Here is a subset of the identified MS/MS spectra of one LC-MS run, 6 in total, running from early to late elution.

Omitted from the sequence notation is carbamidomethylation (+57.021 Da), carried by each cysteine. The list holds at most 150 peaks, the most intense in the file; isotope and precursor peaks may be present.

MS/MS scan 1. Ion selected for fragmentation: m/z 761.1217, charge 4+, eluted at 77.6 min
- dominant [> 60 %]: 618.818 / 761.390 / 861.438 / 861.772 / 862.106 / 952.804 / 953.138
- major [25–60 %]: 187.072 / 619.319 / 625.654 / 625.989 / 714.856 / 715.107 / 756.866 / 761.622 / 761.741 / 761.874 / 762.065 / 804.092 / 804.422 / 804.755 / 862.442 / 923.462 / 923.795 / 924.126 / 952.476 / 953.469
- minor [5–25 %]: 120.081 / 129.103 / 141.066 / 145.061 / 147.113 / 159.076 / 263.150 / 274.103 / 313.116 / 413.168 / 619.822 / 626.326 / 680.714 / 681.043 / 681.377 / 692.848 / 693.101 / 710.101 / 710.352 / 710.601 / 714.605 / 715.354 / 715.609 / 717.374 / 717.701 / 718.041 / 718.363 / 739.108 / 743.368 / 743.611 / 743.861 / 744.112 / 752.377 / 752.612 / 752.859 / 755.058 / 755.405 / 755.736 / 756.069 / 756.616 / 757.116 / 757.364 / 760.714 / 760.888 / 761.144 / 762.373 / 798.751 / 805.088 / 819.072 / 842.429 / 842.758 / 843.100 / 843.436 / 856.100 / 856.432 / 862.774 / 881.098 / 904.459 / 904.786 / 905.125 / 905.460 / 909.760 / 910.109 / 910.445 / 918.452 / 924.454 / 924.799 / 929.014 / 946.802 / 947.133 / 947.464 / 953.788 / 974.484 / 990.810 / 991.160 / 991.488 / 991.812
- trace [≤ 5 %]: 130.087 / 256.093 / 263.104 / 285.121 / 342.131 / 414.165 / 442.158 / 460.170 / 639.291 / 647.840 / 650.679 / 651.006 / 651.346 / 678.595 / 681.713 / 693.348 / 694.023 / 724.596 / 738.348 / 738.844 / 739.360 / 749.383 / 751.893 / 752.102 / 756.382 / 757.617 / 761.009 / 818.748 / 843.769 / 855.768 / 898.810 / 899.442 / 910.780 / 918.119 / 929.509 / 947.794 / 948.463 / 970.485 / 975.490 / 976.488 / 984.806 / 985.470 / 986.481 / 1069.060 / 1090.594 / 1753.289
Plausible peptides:
1) ADSGEGDFLAEGGGVRGPRVVERHQSACK, 90%
Mass error: +1.4 ppm | Taxon: Homo sapiens
Assignments:
* 147.113 = y1
* 650.679 = y18^3+
* 717.374 = y20^3+
* 755.058 = y21^3+
* 804.092 = y22^3+
* 842.429 = y23^3+
* 861.438 = y24^3+
* 904.459 = y25^3+
* 923.462 = y26^3+
* 692.848 = y26^4+
* 952.476 = y27^3+
* 714.605 = y27^4+
* 990.810 = y28^3+
* 743.368 = y28^4+
* 187.072 = b2
* 274.103 = b3
* 460.170 = b5
* 129.103 = y1-H2O
* 130.087 = y1-NH3
* 256.093 = b3-H2O
* 313.116 = b4-H2O
* 442.158 = b5-H2O
* 159.076 = a2
* 756.616 = prec-H2O^4+
* 756.866 = prec-NH3^4+
* 145.061 = int. SG
* 263.104 = int. DF
* 120.081 = Imm-F
* 693.101 = y26^4+ 13C
* 693.348 = y26^4+ 13C2
* 714.856 = y27^4+ 13C
* 715.107 = y27^4+ 13C2
* 715.354 = y27^4+ 13C3
* 757.116 = prec-NH3^4+ 13C
* 757.364 = prec-NH3^4+ 13C2
* 757.617 = prec-NH3^4+ 13C3
* 804.422 = y22^3+ 13C
* 804.755 = y22^3+ 13C2
* 805.088 = y22^3+ 13C3
* 842.758 = y23^3+ 13C
* 843.100 = y23^3+ 13C2
* 843.436 = y23^3+ 13C3
* 861.772 = y24^3+ 13C
* 862.106 = y24^3+ 13C2
* 862.442 = y24^3+ 13C3
* 904.786 = y25^3+ 13C
* 905.125 = y25^3+ 13C2
* 905.460 = y25^3+ 13C3
* 923.795 = y26^3+ 13C
* 924.126 = y26^3+ 13C2
* 924.454 = y26^3+ 13C3
* 952.804 = y27^3+ 13C
* 953.138 = y27^3+ 13C2
* 953.469 = y27^3+ 13C3

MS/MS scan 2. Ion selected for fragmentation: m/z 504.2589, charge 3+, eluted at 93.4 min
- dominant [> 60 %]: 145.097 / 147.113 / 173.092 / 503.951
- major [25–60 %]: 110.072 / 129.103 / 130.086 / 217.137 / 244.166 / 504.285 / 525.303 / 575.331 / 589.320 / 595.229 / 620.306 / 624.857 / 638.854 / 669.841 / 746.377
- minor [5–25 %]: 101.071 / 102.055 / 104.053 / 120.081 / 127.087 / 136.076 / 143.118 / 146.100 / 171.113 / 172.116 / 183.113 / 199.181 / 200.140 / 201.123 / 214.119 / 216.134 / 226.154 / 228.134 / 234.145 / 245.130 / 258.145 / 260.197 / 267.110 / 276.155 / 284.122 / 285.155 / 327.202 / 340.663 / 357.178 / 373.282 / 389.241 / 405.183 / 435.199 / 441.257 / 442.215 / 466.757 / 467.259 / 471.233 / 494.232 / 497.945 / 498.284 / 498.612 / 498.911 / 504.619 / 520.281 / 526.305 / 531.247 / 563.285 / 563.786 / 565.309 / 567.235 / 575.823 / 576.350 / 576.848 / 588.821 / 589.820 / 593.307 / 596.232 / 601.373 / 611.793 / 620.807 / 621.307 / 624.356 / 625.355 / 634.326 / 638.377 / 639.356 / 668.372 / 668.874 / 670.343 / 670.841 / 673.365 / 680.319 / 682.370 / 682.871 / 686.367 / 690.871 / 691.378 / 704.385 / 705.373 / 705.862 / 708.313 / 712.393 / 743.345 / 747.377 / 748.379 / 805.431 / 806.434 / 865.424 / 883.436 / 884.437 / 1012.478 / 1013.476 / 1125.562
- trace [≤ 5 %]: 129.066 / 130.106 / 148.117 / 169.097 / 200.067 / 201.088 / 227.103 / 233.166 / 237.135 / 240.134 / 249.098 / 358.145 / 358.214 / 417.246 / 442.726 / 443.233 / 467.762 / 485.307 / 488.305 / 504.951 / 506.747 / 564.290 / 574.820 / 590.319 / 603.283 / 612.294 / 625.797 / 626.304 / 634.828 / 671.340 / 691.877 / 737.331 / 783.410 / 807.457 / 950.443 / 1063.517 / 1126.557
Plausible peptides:
1) TAVNLEHPEMLEK, 99%
Mass error: +3.4 ppm | Taxon: Homo sapiens
Assignments:
* 147.113 = y1
* 276.155 = y2
* 389.241 = y3
* 520.281 = y4
* 746.377 = y6
* 883.436 = y7
* 1012.478 = y8
* 506.747 = y8^2+
* 1125.562 = y9
* 563.285 = y9^2+
* 620.306 = y10^2+
* 669.841 = y11^2+
* 173.092 = b2
* 129.103 = y1-H2O
* 130.086 = y1-NH3
* 258.145 = y2-H2O
* 865.424 = y7-H2O
* 611.793 = y10-NH3^2+
* 145.097 = a2
* 244.166 = a3
* 285.155 = int. AVN
* 327.202 = int. VNL
* 357.178 = int. NLE
* 358.145 = int. PEM
* 102.055 = Imm-E
* 104.053 = Imm-M
* 110.072 = Imm-H
* 130.106 = y1-H2O 13C
* 146.100 = a2 13C
* 148.117 = y1 13C
* 563.786 = y9^2+ 13C
* 564.290 = y9^2+ 13C2
* 612.294 = y10-NH3^2+ 13C
* 620.807 = y10^2+ 13C
* 621.307 = y10^2+ 13C2
* 670.343 = y11^2+ 13C
* 670.841 = y11^2+ 13C2
* 671.340 = y11^2+ 13C3
* 747.377 = y6 13C
* 748.379 = y6 13C2
* 884.437 = y7 13C
* 1013.476 = y8 13C
* 1126.557 = y9 13C

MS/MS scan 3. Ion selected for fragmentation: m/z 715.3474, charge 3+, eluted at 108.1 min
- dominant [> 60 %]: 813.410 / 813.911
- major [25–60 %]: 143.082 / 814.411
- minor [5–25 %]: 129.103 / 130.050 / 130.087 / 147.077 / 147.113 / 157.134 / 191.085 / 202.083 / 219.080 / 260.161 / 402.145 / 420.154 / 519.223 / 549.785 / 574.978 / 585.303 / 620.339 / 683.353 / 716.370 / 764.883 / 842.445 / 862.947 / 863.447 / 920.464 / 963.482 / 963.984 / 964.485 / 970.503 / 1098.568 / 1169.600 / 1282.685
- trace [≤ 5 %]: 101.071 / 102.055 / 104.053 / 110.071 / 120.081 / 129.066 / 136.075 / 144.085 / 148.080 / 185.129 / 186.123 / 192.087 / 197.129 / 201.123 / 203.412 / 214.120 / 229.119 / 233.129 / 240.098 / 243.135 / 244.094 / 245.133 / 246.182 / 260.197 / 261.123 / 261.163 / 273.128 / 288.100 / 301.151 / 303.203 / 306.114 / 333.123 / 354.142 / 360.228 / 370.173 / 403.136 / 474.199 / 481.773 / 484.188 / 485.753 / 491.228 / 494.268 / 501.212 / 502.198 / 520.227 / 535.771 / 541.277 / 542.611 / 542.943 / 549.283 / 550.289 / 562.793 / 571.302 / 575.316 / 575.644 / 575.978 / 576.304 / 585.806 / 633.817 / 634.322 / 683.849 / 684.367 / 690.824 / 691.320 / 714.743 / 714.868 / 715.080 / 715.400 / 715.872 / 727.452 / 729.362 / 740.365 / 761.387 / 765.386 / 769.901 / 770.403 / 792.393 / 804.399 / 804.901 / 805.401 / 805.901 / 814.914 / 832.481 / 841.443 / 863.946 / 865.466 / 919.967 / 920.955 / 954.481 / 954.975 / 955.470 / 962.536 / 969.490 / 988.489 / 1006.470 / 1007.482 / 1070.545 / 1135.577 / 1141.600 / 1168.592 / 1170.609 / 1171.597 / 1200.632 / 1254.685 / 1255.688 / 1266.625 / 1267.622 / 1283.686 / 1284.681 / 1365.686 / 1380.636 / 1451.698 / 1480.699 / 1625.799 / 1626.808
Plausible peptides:
1) SMSNVPYVMNRGSTPYGGVK, 99%
Mass error: +0.6 ppm | Taxon: Homo sapiens
Assignments:
* 147.113 = y1
* 246.182 = y2
* 303.203 = y3
* 360.228 = y4
* 620.339 = y6
* 1135.577 = y11
* 1266.625 = y12
* 633.817 = y12^2+
* 1365.686 = y13
* 683.353 = y13^2+
* 764.883 = y14^2+
* 1625.799 = y15
* 813.410 = y15^2+
* 862.947 = y16^2+
* 919.967 = y17^2+
* 963.482 = y18^2+
* 219.080 = b2
* 306.114 = b3
* 420.154 = b4
* 519.223 = b5
* 129.103 = y1-H2O
* 130.087 = y1-NH3
* 804.399 = y15-H2O^2+
* 804.901 = y15-NH3^2+
* 954.481 = y18-H2O^2+
* 954.975 = y18-NH3^2+
* 288.100 = b3-H2O
* 402.145 = b4-H2O
* 501.212 = b5-H2O
* 502.198 = b5-NH3
* 191.085 = a2
* 491.228 = a5
* 186.123 = int. NV-CO
* 197.129 = int. VP
* 202.083 = int. SN
* 214.120 = int. NV
* 233.129 = int. PY-CO
* 261.123 = int. PY
* 301.151 = int. SNV
* 333.123 = int. MSN
* 104.053 = Imm-M
* 136.075 = Imm-Y
* 192.087 = a2 13C
* 520.227 = b5 13C
* 634.322 = y12^2+ 13C
* 683.849 = y13^2+ 13C
* 765.386 = y14^2+ 13C
* 805.401 = y15-NH3^2+ 13C
* 805.901 = y15-NH3^2+ 13C2
* 813.911 = y15^2+ 13C
* 814.411 = y15^2+ 13C2
* 814.914 = y15^2+ 13C3
* 863.447 = y16^2+ 13C
* 863.946 = y16^2+ 13C2
* 920.464 = y17^2+ 13C
* 955.470 = y18-NH3^2+ 13C
* 963.984 = y18^2+ 13C
* 964.485 = y18^2+ 13C2
* 1267.622 = y12 13C
* 1626.808 = y15 13C

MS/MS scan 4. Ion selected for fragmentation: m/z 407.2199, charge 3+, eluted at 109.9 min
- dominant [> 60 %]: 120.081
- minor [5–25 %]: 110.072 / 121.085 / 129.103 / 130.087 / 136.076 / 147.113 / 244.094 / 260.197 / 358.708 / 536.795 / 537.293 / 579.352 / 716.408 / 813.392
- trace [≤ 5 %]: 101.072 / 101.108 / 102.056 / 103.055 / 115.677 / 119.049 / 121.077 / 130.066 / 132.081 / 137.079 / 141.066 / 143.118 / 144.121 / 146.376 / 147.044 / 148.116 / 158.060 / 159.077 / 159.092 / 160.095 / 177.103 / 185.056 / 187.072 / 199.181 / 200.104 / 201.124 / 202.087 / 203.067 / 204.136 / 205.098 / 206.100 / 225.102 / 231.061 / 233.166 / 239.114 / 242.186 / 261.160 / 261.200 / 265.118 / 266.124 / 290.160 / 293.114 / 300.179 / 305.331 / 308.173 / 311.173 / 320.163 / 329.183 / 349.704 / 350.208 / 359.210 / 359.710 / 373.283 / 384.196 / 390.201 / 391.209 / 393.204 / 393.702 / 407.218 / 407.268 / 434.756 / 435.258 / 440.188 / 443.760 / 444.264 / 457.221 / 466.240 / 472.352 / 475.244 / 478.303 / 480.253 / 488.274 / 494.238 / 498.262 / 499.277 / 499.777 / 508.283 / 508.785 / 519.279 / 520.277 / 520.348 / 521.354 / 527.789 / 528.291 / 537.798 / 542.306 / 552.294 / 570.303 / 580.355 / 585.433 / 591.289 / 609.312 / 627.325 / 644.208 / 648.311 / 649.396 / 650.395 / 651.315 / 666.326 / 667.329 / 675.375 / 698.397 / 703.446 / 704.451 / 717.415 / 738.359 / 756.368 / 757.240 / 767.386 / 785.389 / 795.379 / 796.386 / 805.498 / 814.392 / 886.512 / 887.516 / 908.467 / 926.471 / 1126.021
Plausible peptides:
1) FGEGIHTAFLK, 99%
Mass error: -1.5 ppm | Taxon: Homo sapiens
Assignments:
* 147.113 = y1
* 260.197 = y2
* 204.136 = y3^2+
* 478.303 = y4
* 579.352 = y5
* 716.408 = y6
* 358.708 = y6^2+
* 886.512 = y8
* 443.760 = y8^2+
* 508.283 = y9^2+
* 536.795 = y10^2+
* 205.098 = b2
* 813.392 = b8
* 129.103 = y1-H2O
* 130.087 = y1-NH3
* 242.186 = y2-H2O
* 698.397 = y6-H2O
* 349.704 = y6-H2O^2+
* 434.756 = y8-H2O^2+
* 499.277 = y9-H2O^2+
* 527.789 = y10-H2O^2+
* 795.379 = b8-H2O
* 177.103 = a2
* 407.218 = prec^3+
* 159.077 = int. GE-CO
* 187.072 = int. GE
* 233.166 = int. FL-CO
* 239.114 = int. HT
* 244.094 = int. GEG
* 261.160 = int. FL
* 308.173 = int. GIH
* 320.163 = int. TAF
* 457.221 = int. HTAF
* 101.108 = Imm-K
* 102.056 = Imm-E
* 110.072 = Imm-H
* 120.081 = Imm-F
* 121.085 = Imm-F 13C
* 148.116 = y1 13C
* 206.100 = b2 13C
* 261.200 = y2 13C
* 350.208 = y6-H2O^2+ 13C
* 359.210 = y6^2+ 13C
* 359.710 = y6^2+ 13C2
* 444.264 = y8^2+ 13C
* 499.777 = y9-H2O^2+ 13C
* 508.785 = y9^2+ 13C
* 528.291 = y10-H2O^2+ 13C
* 537.293 = y10^2+ 13C
* 537.798 = y10^2+ 13C2
* 580.355 = y5 13C
* 717.415 = y6 13C
* 796.386 = b8-H2O 13C
* 814.392 = b8 13C
* 887.516 = y8 13C

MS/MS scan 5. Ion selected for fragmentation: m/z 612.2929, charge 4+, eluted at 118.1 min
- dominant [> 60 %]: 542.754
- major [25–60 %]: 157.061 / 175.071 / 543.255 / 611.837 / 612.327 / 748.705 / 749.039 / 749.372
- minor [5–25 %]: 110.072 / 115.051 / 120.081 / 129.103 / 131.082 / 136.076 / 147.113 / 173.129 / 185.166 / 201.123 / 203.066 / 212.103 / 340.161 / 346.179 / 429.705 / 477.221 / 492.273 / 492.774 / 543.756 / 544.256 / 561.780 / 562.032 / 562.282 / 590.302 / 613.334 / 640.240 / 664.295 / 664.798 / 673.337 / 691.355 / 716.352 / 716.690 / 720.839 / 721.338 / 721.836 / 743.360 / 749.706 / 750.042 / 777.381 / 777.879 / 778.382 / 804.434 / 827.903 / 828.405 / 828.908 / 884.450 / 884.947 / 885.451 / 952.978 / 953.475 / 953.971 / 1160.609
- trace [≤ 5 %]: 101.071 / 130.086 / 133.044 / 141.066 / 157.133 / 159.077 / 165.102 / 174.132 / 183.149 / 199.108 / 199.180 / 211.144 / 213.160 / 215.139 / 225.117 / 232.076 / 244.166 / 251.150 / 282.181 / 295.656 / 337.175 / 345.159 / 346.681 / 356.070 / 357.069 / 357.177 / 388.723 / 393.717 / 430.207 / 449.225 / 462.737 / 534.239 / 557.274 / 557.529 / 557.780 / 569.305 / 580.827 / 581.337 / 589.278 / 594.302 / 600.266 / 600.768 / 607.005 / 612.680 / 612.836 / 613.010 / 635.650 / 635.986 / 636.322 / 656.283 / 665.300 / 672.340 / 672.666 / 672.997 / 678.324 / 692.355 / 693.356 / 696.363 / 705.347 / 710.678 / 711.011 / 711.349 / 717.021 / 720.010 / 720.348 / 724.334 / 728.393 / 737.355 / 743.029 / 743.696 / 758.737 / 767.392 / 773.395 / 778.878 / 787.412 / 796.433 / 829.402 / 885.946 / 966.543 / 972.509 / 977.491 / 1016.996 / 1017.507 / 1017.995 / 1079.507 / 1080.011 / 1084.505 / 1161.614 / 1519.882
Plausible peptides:
1) SDPNQHLTIIQDPEYRRFGC, 99%
Mass error: -2.9 ppm | Taxon: Homo sapiens
Assignments:
* 429.705 = y6^2+
* 1084.505 = y8
* 542.754 = y8^2+
* 600.266 = y9^2+
* 664.295 = y10^2+
* 720.839 = y11^2+
* 777.381 = y12^2+
* 827.903 = y13^2+
* 884.450 = y14^2+
* 952.978 = y15^2+
* 635.650 = y15^3+
* 1016.996 = y16^2+
* 716.352 = y17^3+
* 748.705 = y18^3+
* 561.780 = y18^4+
* 203.066 = b2
* 534.239 = y8-NH3^2+
* 175.071 = a2
* 212.103 = int. PN
* 215.139 = int. LT
* 251.150 = int. HL
* 340.161 = int. PNQ
* 357.177 = int. IQD
* 477.221 = int. PNQH
* 590.302 = int. PNQHL
* 691.355 = int. PNQHLT
* 101.071 = Imm-Q
* 110.072 = Imm-H
* 120.081 = Imm-F
* 133.044 = Imm-C(cam)
* 136.076 = Imm-Y
* 430.207 = y6^2+ 13C
* 543.255 = y8^2+ 13C
* 543.756 = y8^2+ 13C2
* 544.256 = y8^2+ 13C3
* 562.032 = y18^4+ 13C
* 562.282 = y18^4+ 13C2
* 600.768 = y9^2+ 13C
* 635.986 = y15^3+ 13C
* 636.322 = y15^3+ 13C2
* 664.798 = y10^2+ 13C
* 665.300 = y10^2+ 13C2
* 692.355 = int. PNQHLT 13C
* 716.690 = y17^3+ 13C
* 717.021 = y17^3+ 13C2
* 721.338 = y11^2+ 13C
* 721.836 = y11^2+ 13C2
* 749.039 = y18^3+ 13C
* 749.372 = y18^3+ 13C2
* 749.706 = y18^3+ 13C3
* 777.879 = y12^2+ 13C
* 778.382 = y12^2+ 13C2
* 778.878 = y12^2+ 13C3
* 828.405 = y13^2+ 13C
* 828.908 = y13^2+ 13C2
* 829.402 = y13^2+ 13C3
* 884.947 = y14^2+ 13C
* 885.451 = y14^2+ 13C2
* 885.946 = y14^2+ 13C3
* 953.475 = y15^2+ 13C
* 953.971 = y15^2+ 13C2

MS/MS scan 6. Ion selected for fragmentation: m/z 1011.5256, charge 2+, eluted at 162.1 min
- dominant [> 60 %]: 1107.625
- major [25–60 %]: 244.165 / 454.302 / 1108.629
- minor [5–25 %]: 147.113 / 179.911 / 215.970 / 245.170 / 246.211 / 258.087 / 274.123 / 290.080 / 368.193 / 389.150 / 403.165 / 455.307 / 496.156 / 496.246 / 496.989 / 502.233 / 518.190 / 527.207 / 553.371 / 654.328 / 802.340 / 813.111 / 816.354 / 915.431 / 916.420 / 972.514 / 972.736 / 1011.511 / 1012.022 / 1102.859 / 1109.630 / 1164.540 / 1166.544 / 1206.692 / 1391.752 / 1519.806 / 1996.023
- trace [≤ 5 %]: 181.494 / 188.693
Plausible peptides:
1) ICEVEGQVPCPSLVPLPK, 99%
Mass error: +2.0 ppm | Taxon: Homo sapiens
Assignments:
* 147.113 = y1
* 244.165 = y2
* 454.302 = y4
* 553.371 = y5
* 1107.625 = y10
* 1206.692 = y11
* 274.123 = b2
* 403.165 = b3
* 502.233 = b4
* 816.354 = b7
* 915.431 = b8
* 290.080 = int. CE
* 389.150 = int. CEV
* 518.190 = int. CEVE
* 654.328 = int. PCPSLV
* 245.170 = y2 13C
* 455.307 = y4 13C
* 1108.629 = y10 13C
* 1109.630 = y10 13C2

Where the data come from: Sample organism: Homo sapiens. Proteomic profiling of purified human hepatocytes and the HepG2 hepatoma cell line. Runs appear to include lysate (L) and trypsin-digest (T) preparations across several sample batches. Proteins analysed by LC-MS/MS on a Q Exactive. Sample conditions: method: Q Exactive, LC-MS/MS. These are HCD spectra.